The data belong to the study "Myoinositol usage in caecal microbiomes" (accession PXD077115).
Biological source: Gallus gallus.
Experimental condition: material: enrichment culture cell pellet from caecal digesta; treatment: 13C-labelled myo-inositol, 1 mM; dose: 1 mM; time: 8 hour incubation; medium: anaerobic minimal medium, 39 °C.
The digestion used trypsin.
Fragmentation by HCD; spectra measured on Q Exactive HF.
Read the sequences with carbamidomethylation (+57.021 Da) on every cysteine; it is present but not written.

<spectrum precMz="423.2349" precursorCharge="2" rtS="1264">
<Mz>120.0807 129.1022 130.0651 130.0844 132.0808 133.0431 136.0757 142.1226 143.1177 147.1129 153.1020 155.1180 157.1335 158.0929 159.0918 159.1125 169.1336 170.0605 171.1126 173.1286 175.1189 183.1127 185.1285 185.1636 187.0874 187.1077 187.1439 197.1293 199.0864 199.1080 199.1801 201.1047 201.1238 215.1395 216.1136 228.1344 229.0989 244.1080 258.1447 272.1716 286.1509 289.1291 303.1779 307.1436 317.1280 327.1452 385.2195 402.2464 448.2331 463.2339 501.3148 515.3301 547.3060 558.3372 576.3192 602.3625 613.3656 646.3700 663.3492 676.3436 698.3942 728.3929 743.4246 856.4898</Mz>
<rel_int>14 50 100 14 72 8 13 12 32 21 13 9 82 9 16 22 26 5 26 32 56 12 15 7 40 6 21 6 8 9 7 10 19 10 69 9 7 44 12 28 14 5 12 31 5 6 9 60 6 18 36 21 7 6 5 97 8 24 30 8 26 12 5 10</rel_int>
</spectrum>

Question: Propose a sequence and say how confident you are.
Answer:
1. GWTVVQR (confidence 0.99)

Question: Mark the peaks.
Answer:
mz,ion
158.0929,y(1)-NH3
159.0918,Imm-W
175.1189,y(1)
216.1136,a(2)
244.1080,b(2)
286.1509,y(2)-NH3
303.1779,y(2)
327.1452,b(3)-H2O
385.2195,y(3)-NH3
402.2464,y(3)
501.3148,y(4)
602.3625,y(5)

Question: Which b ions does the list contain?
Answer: b2.

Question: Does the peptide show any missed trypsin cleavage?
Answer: No.